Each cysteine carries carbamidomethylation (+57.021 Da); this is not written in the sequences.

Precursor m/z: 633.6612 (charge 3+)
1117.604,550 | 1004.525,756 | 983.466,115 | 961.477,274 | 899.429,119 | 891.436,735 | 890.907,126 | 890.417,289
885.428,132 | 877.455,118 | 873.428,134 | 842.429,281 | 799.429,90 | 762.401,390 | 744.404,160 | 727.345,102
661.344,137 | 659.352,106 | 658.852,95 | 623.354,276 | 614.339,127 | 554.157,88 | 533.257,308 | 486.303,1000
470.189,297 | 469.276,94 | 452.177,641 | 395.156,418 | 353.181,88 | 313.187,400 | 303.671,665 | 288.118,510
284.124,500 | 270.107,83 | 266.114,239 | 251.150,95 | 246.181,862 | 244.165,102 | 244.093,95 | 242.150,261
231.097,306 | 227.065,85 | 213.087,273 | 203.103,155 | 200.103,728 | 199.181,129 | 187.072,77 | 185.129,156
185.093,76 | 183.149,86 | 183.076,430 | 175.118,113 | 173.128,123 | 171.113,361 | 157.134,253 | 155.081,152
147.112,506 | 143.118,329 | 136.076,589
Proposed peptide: (pyro)-QATEGLAQLIETKGDDVK - 0.99
Theoretical neutral mass: 1897.9633 Da
Protein: Phosphoglucomutase (IGS65_002860, A0AAX1K4R5)
Measured neutral mass: 1897.962 Da
Stretches of unproven order: Q1-A2, E4-G5, A7-Q8, G14-D16
What each peak is: 147.112 [y1] | 246.181 [y2] | 533.257 [y5] | 661.344 [y6] | 762.401 [y7] | 891.436 [y8] | 1004.525 [y9] | 1117.604 [y10] | 658.852 [y12(2+)] | 183.076 [b2] | 284.124 [b3] | 470.189 [b5] | 873.428 [y8-H2O] | 614.339 [y11-H2O(2+)] | 799.429 [y15-H2O(2+)] | 266.114 [b3-H2O] | 395.156 [b4-H2O] | 452.177 [b5-H2O] | 155.081 [a2] | 143.118 [internal-GL-CO] | 157.134 [internal-LA-CO] | 171.113 [internal-GL] | 185.129 [internal-LA] | 187.072 [internal-EG] | 200.103 [internal-AQ] | 203.103 [internal-TE-CO] | 213.087 [internal-TE-H2O] | 231.097 [internal-TE] | 242.150 [internal-QL] | 270.107 [internal-TEG-H2O] | 288.118 [internal-TEG] | 313.187 [internal-LAQ] | 659.352 [y12(2+)+i]

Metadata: The sample was obtained from Streptococcus mutans serotype C. Experimental condition: material: cytoplasmic membrane; medium: Terleckyj defined medium; genotype: wild type. Proteolysis was carried out with trypsin. For these measurements the instrument was Q Exactive HF.